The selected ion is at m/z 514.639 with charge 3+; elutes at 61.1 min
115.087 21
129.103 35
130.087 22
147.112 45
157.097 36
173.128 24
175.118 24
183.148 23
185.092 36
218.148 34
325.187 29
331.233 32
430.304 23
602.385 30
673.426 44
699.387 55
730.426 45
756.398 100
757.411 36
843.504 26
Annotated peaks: [(147.11, "y1 +K"), (218.15, "y2 +A"), (331.23, "y3 +L"), (430.30, "y4 +V"), (602.39, "y6 +AT"), (673.43, "y7 +A"), (699.39, "b6"), (756.40, "b7 +G"), (129.10, "y1-H2O"), (130.09, "y1-NH3")]
Match: LNRVTDGIAATVLAK, secure
Bonds covered: 8 of 14

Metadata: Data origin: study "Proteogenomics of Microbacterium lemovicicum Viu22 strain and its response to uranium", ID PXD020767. The sample originates from Microbacterium sp. LEw-1055. Recorded for this sample: strain: Viu22. Proteolysis was carried out with trypsin. The instrument was Q Exactive HF.